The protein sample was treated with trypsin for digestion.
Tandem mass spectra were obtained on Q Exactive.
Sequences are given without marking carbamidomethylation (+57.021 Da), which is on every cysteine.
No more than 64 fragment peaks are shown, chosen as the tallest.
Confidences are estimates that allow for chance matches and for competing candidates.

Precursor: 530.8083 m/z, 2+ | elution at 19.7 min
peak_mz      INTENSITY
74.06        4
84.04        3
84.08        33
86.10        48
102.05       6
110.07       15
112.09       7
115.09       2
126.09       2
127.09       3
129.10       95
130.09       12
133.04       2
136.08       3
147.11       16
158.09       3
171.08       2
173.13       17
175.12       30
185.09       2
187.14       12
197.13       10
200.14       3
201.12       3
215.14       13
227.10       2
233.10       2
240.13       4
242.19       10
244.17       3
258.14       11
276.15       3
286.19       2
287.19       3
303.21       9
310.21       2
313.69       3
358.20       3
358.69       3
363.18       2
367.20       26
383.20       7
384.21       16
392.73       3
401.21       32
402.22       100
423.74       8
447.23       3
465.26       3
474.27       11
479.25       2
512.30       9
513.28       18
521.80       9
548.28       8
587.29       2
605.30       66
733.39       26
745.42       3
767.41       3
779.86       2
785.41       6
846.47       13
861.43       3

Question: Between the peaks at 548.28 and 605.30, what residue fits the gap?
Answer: Difference 57.02, in line with glycine (G) (residue mass 57.02).

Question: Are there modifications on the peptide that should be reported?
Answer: No, none to report.

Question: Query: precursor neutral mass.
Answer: 1059.602 Da, obtained as 2 × (m/z − 1.00728).

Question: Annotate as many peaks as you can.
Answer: 175.12 y1, 447.23 y5, 548.28 y6, 605.30 y7, 733.39 y8, 367.20 y8++, 846.47 y9, 423.74 y9++, 474.27 y10++, 215.14 b2, 158.09 y1-NH3, 587.29 y7-H2O, 358.20 y8-H2O++, 358.69 y8-NH3++, 465.26 y10-H2O++, 197.13 b2-H2O, 310.21 b3-H2O, 187.14 a2, 521.80 parent-H2O++, 74.06 imm T, 84.08 imm K-NH3, 86.10 imm L/I, 112.09 imm R-NH3

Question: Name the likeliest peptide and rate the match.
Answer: LTLKGTGTGGR
Confidence: secure, 99%

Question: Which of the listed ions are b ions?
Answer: b2.

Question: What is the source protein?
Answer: Integrin alpha-2 domain-containing protein (DPMN_058602, A0A9D4C2H5), residues 259 to 269.